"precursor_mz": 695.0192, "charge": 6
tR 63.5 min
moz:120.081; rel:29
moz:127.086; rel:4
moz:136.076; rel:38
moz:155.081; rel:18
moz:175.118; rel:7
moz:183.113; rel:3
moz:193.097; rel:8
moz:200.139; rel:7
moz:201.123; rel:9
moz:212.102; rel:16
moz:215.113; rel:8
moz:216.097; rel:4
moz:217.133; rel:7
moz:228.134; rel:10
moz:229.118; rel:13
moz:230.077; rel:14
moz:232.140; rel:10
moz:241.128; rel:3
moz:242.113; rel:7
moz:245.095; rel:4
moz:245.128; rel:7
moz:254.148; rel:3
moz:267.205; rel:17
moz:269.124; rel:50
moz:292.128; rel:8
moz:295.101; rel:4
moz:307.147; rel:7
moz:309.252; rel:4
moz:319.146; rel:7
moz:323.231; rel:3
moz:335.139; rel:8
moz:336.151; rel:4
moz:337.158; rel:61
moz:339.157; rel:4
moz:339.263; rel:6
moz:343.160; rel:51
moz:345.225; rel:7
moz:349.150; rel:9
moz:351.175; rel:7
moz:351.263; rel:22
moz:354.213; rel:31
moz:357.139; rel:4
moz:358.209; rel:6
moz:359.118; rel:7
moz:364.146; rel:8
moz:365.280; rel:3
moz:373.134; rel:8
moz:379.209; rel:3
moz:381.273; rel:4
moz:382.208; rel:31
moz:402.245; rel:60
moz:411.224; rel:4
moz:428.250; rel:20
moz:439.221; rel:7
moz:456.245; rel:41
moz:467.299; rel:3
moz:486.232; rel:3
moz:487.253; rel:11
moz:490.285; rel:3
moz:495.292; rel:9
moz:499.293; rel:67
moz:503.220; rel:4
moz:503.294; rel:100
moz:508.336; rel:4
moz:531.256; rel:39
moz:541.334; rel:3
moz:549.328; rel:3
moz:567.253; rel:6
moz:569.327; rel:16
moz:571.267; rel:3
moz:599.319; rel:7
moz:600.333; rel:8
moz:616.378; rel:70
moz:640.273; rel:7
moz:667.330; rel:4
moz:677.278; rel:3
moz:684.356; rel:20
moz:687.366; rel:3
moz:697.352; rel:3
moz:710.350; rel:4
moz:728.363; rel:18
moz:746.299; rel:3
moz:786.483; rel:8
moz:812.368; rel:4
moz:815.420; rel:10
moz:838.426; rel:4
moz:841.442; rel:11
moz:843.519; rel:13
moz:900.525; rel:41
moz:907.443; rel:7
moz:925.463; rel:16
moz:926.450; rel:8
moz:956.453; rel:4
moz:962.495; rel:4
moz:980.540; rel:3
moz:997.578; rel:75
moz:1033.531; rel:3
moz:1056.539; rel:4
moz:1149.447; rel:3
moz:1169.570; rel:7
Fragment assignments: imm. F 120.08 | int(PG-CO) 127.09 | imm. Y 136.08 | int(PG) 155.08 | y1 175.12 | int(NL-CO) 200.14 | a2 201.12 | int(PGG) 212.10 | y2-NH3 215.11 | int(SQ) 216.10 | int(PF-CO) 217.13 | int(NL) 228.13 | b2 229.12 | int(DN) 230.08 | y2 232.14 | int(PGS) 242.11 | int(PF) 245.13 | int(VPG) 254.15 | int(PGGG) 269.12 | int(YQ) 292.13 | b3 343.16 | y3 345.23 | int(GYQ) 349.15 | int(DPGS) 357.14 | int(DNE) 359.12 | int(NEE) 373.13 | int(PGGGI) 382.21 | y4 402.25 | a4 428.25 | b4-NH3 439.22 | b4 456.25 | int(PGSPF) 486.23 | int(PFLE) 487.25 | y11-H2O++ 490.29 | int(PGGGII) 495.29 | y11++ 499.29 | y5 503.29 | a5 541.33 | b5 569.33 | int(PGSPFL) 599.32 | y6 616.38 | b6-NH3 667.33 | b6 684.36 | int(PFLELS) 687.37 | y8 786.48 | b8 838.43 | y10 900.53 | b9-H2O 907.44 | b9 925.46 | y11 997.58
Proposed sequence: IDNLIDPGSPFLELSQFAGYQLYDNEEVPGGGIITGIGR 90%
Chemical formula: C188H286N46O61; Cleavages seen: 16 of 38; Measured neutral mass: 4164.072 Da; Order taken from the database: I1-D2, P7-G8, P10-V28, G32-I33

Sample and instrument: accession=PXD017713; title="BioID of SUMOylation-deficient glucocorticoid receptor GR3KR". Sampled organism(s): Homo sapiens. Biotinylated proteins purified on Strep-Tactin beads, eluted with biotin, reduced, alkylated, trypsin digested, C18 cleanup; nanoLC C18 60-min gradient on Orbitrap Elite, DDA top20 CID in ion trap. Sample details: strain: Flp-In 293 T-REx; material: cells; genotype: BirA*-GR3KR SUMOylation-deficient glucocorticoid receptor (K277,293,703R), tetracycline-inducible; treatment: vehicle (ethanol); time: 6 h; extract: Strep-Tactin biotin pull-down. The proteins were cleaved with trypsin. The instrument in this experiment was LTQ Orbitrap Elite; ions were fragmented by HCD.